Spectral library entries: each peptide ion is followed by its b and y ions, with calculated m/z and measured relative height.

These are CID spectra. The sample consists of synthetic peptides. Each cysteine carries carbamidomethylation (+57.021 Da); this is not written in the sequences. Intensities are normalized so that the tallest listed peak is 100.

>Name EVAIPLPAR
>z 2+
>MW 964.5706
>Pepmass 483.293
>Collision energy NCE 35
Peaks
175.119(1) y1
228.650(1) y4^2+
229.118(3) b2
246.156(1) y2
277.176(2) y5^2+
300.155(7) b3
333.719(1) y6^2+
343.209(3) y3
369.237(1) y7^2+
413.239(28) b4
418.771(1) y8^2+
456.293(1) y4
510.292(1) b5
553.346(100) y5
623.376(1) b6
666.430(3) y6
720.429(1) b7
737.467(6) y7
791.466(1) b8
836.535(1) y8

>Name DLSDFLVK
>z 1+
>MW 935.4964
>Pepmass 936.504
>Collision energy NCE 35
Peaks
316.150(4) b3
359.265(12) y3
431.177(8) b4
506.334(58) y4
578.246(48) b5
621.361(9) y5
691.330(100) b6
708.393(21) y6
790.398(71) b7
821.477(73) y7

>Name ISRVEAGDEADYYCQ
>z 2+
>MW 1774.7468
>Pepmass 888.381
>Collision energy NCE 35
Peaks
307.107(37) y2
357.201(8) b7^2+
357.224(8) b3
456.293(8) b4
470.170(34) y3
479.235(1) b9^2+
514.754(1) b10^2+
572.267(2) b11^2+
585.336(37) b5
633.234(30) y4
653.799(5) b12^2+
656.373(24) b6
713.394(10) b7
735.331(7) b13^2+
748.261(17) y5
788.323(7) y13^2+
815.346(54) b14^2+
819.298(17) y6
828.421(29) b8
831.839(4) y14^2+
948.340(13) y7
957.464(31) b9
1028.501(50) b10
1063.367(4) y8
1120.389(17) y9
1143.528(65) b11
1191.426(28) y10
1306.591(97) b12
1320.469(9) y11
1419.537(8) y12
1469.654(100) b13
1575.638(1) y13
1629.685(23) b14
1662.670(1) y14

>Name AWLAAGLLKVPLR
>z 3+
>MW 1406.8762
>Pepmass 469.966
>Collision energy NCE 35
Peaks
175.119(1) y1
193.132(1) y3^2+
258.124(17) b2
288.203(1) y2
371.208(4) b3
385.256(2) y3
419.797(1) y7^2+
442.245(4) b4
448.308(4) y8^2+
462.787(1) b9^2+
483.827(2) y9^2+
484.324(3) y4
512.321(1) b10^2+
513.282(1) b5
519.345(13) y10^2+
560.847(1) b11^2+
570.303(1) b6
575.887(100) y11^2+
612.419(2) y5
617.390(1) b12^2+
668.927(2) y12^2+
683.388(1) b7
725.503(1) y6
796.472(1) b8
838.587(1) y7
895.609(1) y8
924.567(1) b9
966.646(1) y9
1023.635(1) b10

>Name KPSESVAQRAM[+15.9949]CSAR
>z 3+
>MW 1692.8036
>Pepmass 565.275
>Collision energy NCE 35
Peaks
157.097(1) b3^2+
167.098(1) y3^2+
175.119(1) y1
226.155(5) b2
246.156(1) y2
247.113(1) y4^2+
265.134(2) b5^2+
313.187(1) b3
333.188(1) y3
350.187(1) b7^2+
356.149(1) y6^2+
414.217(1) b8^2+
434.200(1) y7^2+
442.230(1) b4
492.267(2) b9^2+
493.219(2) y4
498.229(2) y8^2+
529.262(6) b5
533.748(6) y9^2+
583.282(3) y10^2+
601.303(1) b11^2+
628.330(1) b6
640.254(1) y5
681.319(1) b12^2+
691.319(16) y12^2+
699.367(1) b7
711.291(3) y6
724.835(1) b13^2+
734.835(22) y13^2+
760.353(3) b14^2+
783.362(100) y14^2+
827.426(1) b8
867.392(1) y7
983.527(1) b9
995.451(1) y8
1054.564(1) b10
1201.599(1) b11
1565.716(1) y14

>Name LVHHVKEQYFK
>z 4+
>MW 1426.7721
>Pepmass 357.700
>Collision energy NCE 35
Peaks
147.113(1) y1
175.613(1) b3^2+
196.120(1) b5^3+
213.160(3) b2
229.126(1) y3^2+
238.818(1) b6^3+
244.142(1) b4^2+
281.485(1) y6^3+
281.833(1) b7^3+
293.155(1) y4^2+
294.181(2) y2
314.508(1) y7^3+
350.219(2) b3
357.676(1) y5^2+
357.724(1) b6^2+
360.194(1) y8^3+
378.873(1) b9^3+
405.880(100) y9^3+
421.724(2) y6^2+
422.245(2) b7^2+
427.896(3) b10^3+
438.903(96) y10^3+
457.245(2) y3
471.258(8) y7^2+
486.275(1) b8^2+
487.278(1) b4
539.788(16) y8^2+
567.806(2) b9^2+
585.303(2) y4
586.346(1) b5
608.317(1) y9^2+
641.341(1) b10^2+
657.851(1) y10^2+
714.346(1) y5
714.441(1) b6
842.441(1) y6
843.484(1) b7